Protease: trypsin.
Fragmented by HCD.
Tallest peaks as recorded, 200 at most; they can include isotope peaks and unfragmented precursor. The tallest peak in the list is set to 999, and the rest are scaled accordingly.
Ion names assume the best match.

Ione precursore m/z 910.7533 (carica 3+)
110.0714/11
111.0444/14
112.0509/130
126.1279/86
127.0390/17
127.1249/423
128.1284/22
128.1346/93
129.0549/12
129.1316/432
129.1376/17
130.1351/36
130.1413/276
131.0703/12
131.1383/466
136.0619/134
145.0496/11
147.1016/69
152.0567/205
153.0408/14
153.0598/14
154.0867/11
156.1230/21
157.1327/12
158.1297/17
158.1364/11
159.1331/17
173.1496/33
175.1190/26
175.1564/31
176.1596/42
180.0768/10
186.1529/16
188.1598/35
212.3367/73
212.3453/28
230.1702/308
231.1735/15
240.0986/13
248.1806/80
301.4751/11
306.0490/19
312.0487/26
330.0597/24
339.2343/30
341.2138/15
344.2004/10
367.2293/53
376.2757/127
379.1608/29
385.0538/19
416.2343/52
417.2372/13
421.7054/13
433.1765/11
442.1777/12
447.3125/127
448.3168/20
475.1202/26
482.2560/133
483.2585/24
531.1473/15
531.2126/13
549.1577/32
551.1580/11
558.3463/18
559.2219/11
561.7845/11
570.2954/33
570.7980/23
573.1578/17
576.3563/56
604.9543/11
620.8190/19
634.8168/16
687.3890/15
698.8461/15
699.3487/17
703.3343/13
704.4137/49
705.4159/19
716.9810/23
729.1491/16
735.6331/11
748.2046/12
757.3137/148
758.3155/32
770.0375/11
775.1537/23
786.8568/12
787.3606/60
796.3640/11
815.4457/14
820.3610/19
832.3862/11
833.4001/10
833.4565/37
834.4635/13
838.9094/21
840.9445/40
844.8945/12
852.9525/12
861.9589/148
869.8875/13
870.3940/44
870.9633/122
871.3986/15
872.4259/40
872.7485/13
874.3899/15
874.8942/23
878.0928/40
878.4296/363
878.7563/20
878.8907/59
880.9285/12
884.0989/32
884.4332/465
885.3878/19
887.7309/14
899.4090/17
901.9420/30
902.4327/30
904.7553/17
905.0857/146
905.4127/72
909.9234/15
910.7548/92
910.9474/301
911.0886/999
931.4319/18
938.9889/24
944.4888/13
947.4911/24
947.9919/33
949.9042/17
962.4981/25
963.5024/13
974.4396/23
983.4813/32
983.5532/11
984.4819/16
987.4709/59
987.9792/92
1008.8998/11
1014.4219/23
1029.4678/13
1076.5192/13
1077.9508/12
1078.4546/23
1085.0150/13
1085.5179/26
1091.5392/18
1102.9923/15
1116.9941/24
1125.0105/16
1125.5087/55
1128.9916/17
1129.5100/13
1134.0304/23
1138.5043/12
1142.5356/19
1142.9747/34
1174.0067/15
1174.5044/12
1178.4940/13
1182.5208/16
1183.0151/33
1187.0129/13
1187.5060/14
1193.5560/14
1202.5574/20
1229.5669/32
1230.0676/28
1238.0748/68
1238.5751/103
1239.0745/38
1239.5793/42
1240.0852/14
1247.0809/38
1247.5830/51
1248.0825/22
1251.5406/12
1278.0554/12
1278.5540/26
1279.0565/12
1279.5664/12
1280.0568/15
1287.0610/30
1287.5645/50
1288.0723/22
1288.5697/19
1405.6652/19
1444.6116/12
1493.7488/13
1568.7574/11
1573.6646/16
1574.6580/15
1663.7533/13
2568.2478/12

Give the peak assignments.
immonium H 110.0714
tag reporter 126.1279
tag reporter 127.1249
tag reporter 128.1284
tag reporter 128.1346
tag reporter 129.1316
tag reporter 129.1376
tag reporter 130.1351
tag reporter 130.1413
tag reporter 131.1383
intact tag 230.1702
intact tag M+1 231.1735
a1 339.2343
y4-NH3^2 344.2004
b1 367.2293
y1 376.2757
b4^2 379.1608
y2 447.3125
y2 M+1 448.3168
b2 482.2560
b2 M+1 483.2585
y3-H2O 558.3463
b7-NH3^2 561.7845
b7^2 570.2954
b7^2 M+1 570.7980
y3 576.3563
b8^2 634.8168
y4-NH3 687.3890
b9^2 698.8461
b9^2 M+1 699.3487
y4 704.4137
y4 M+1 705.4159
b4 757.3137
b4 M+1 758.3155
y5-H2O 815.4457
b10^2 820.3610
y5 833.4565
y5 M+1 834.4635
b5 870.3940
b5 M+1 871.3986
y11^2 874.3899
y11^2 M+1 874.8942
prec-H3PO4^3 878.0928
prec-H2O^3 904.7553
prec-NH3^3 905.0857
prec-NH3^3 M+1 905.4127
prec^3 910.7548
y6-H2O 944.4888
y6 962.4981
y6 M+1 963.5024
b6 983.4813
b6 M+1 984.4819
y13^2 987.4709
y13^2 M+1 987.9792
b14^2 1077.9508
b14^2 M+1 1078.4546
y7 1091.5392
y15^2 1125.0105
y16-NH3^2 1174.0067
y16-NH3^2 M+1 1174.5044
y16^2 1182.5208
y16^2 M+1 1183.0151
y9-H2O 1444.6116
y10-H2O 1573.6646
y10-H2O M+1 1574.6580

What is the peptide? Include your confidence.
1) (tmt)-HDC(cam)DLLREQY(ph)EEEQEAK(tmt) (high, 99%)

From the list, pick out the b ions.
b1, b2, b4, b5, b6, b7, b8, b9, b10 and b14.

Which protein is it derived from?
Myosin-4 (MYH4, Q9Y623), residues 1342 to 1358; the same sequence is also encoded elsewhere (other genes: 2).

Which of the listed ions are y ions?
y1, y2, y3, y4, y5, y6, y7, y11, y13, y15 and y16.

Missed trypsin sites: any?
After R7; 1 in total.